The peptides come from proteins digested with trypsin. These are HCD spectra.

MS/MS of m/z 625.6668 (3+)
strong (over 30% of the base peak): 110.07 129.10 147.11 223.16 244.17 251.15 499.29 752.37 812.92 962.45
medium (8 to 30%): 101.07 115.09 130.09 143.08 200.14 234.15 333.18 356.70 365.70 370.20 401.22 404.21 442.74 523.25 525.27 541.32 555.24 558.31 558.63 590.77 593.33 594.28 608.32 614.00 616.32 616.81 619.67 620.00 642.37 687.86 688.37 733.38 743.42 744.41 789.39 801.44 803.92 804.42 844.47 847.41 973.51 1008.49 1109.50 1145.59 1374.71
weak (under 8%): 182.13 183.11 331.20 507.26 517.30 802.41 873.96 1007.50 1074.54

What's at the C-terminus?
Lysine, symbol K.

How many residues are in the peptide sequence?
It contains 16 residues.

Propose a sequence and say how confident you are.
HIHITQATETTTTRHK
Reliability: very high, 99%

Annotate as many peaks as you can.
147.11 [y1] | 541.32 [y4] | 642.37 [y5] | 743.42 [y6] | 844.47 [y7] | 973.51 [y8] | 1074.54 [y9] | 1145.59 [y10] | 1374.71 [y12] | 687.86 [y12^2+] | 744.41 [y13^2+] | 812.92 [y14^2+] | 251.15 [b2] | 365.70 [b6^2+] | 801.44 [b7] | 401.22 [b7^2+] | 129.10 [y1-H2O] | 130.09 [y1-NH3] | 803.92 [y14-H2O^2+] | 804.42 [y14-NH3^2+] | 370.20 [b3-H2O] | 356.70 [b6-H2O^2+] | 442.74 [b8-H2O^2+] | 507.26 [b9-H2O^2+] | 608.32 [b11-H2O^2+] | 223.16 [a2] | 619.67 [p-H2O^3+] | 620.00 [p-NH3^3+] | 101.07 [imm. Q] | 110.07 [imm. H]

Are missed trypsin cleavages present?
It contains 1, located after R14.

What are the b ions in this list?
b2, b6 and b7.

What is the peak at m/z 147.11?
Assignment for m/z 147.11: y1, i.e. the last residue (K), charge 1+.